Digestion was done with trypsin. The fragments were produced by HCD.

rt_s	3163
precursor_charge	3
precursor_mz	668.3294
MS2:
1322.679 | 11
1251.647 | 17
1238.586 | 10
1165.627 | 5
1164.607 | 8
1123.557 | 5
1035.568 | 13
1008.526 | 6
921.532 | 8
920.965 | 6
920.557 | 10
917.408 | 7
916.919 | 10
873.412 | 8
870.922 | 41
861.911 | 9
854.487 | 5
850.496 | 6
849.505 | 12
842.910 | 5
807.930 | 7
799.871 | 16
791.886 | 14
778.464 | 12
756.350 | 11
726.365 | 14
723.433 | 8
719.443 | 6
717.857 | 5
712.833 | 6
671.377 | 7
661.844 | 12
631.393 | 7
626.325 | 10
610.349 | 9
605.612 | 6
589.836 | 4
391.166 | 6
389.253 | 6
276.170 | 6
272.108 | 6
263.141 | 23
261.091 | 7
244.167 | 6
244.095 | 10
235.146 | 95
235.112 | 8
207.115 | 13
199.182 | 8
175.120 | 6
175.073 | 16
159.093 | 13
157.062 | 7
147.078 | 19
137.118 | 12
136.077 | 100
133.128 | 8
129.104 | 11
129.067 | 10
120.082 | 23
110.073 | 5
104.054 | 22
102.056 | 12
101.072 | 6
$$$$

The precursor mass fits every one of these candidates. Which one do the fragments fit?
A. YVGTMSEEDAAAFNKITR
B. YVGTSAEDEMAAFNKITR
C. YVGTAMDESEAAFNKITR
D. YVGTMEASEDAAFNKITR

D, that is, YVGTMEASEDAAFNKITR.

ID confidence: 99%
Fragment annotation: 102.056 = immonium E, 104.054 = immonium M, 120.082 = immonium F, 136.077 = immonium Y, 175.120 = y(1), 235.146 = a(2), 261.091 = ME internal, 263.141 = b(2), 276.170 = y(2), 389.253 = y(3), 626.325 = y(11)++, 631.393 = y(5), 661.844 = y(12)++, 717.857 = y(13)-NH3++, 726.365 = y(13)++, 778.464 = y(6), 791.886 = y(14)++, 849.505 = y(7), 861.911 = y(16)-H2O++, 870.922 = y(16)++, 1035.568 = y(9), 1164.607 = y(10), 1251.647 = y(11), 1322.679 = y(12)